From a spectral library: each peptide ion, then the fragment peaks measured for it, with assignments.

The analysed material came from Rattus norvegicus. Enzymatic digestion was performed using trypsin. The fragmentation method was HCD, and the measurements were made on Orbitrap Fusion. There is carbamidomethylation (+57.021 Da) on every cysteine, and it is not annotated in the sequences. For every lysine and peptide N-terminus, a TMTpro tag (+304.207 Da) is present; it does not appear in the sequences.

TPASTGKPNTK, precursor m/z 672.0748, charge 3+
* 1704.974|12
* 1703.969|9
* 1701.966|9
* 1699.956|7
* 1693.937|8
* 1691.940|6
* 1453.837|14
* 1452.829|7
* 1448.817|7
* 1447.821|6
* 1187.602|5
* 1096.638|10
* 1095.630|8
* 1094.627|5
* 1091.619|6
* 1090.616|5
* 930.049|36
* 929.047|21
* 927.540|20
* 927.039|16
* 920.539|5
* 893.026|5
* 855.504|6
* 846.499|23 = internal PASTGK
* 836.479|9
* 818.505|5
* 804.981|48 = y10(2+)
* 804.479|5
* 763.462|98 = y4
* 762.460|6
* 762.430|4 = b5
* 740.368|7
* 731.928|5 = b9(2+)
* 720.936|10 = y8(2+)
* 678.410|5 = internal STGK
* 666.407|10 = y3
* 661.384|8 = b4
* 654.406|14
* 626.895|6 = y6(2+)
* 626.381|29 = b7(2+)
* 612.383|10
* 608.345|7
* 604.363|9
* 598.385|6 = y5(2+)
* 576.367|5
* 574.351|14 = b3
* 552.367|14 = y2
* 534.812|5
* 451.320|20 = y1
* 431.236|14
* 406.262|100 = b1
* 405.259|5
* 388.288|19
* 378.267|26 = a1
* 362.235|22
* 323.225|5
* 321.209|6
* 305.214|45 = intact tag
* 248.194|5
* 233.180|15
* 232.177|8
* 230.170|42
* 175.119|6
* 173.502|7
Posterior probability: 0.99